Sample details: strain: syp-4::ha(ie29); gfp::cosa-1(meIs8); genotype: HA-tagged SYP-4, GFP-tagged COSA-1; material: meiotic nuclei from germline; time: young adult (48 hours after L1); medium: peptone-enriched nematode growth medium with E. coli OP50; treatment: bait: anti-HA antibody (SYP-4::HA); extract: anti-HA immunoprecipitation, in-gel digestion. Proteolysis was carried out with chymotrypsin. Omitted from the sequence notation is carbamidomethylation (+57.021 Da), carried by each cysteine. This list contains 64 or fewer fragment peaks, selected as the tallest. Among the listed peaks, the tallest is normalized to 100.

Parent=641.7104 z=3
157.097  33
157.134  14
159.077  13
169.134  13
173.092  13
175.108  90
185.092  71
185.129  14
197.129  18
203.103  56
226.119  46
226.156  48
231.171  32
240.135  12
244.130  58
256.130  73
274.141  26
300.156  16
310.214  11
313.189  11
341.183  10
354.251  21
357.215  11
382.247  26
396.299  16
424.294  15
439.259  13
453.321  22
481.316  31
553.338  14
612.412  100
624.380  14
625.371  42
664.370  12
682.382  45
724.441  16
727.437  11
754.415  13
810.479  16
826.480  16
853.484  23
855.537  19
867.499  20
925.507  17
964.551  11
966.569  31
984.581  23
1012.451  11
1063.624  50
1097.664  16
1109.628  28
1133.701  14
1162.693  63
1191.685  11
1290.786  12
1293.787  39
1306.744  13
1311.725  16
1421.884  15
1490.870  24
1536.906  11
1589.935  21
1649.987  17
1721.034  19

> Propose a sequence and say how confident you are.
TTALDKPVIEKDPKGVVL
Probability correct: 99%

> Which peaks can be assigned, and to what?
y2 (231.171); y6 (612.412); y7 (727.437); y8 (855.537); y9 (984.581); y10 (1097.664); y12 (1293.787); y13 (1421.884); y14 (1536.906); y15 (1649.987); y16 (1721.034); b2 (203.103); b3 (274.141); b8 (826.480); b12 (1311.725); y9-H2O (966.569); b2-H2O (185.092); b3-H2O (256.130); a2 (175.108); internal GV (157.097); internal AL-CO (157.134); internal PV-CO (169.134); internal TA (173.092); internal AL (185.129); internal PV (197.129); internal KP (226.156); internal DK (244.130); internal ALD (300.156); internal PVI (310.214); internal DKP (341.183); internal LDK (357.215); internal PKGV (382.247); internal PVIE (439.259); internal PKGVV (481.316); internal PVIEKD (682.382)

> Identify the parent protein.
Aldehyde dehydrogenase (alh-4, A0A486WWU7), residues 91 to 108.

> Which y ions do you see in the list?
y2, y6, y7, y8, y9, y10, y12, y13, y14, y15 and y16.

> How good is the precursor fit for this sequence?
The error is +0.3 ppm, given a calculated m/z of 641.7102.

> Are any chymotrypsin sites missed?
1 skipped, after L4.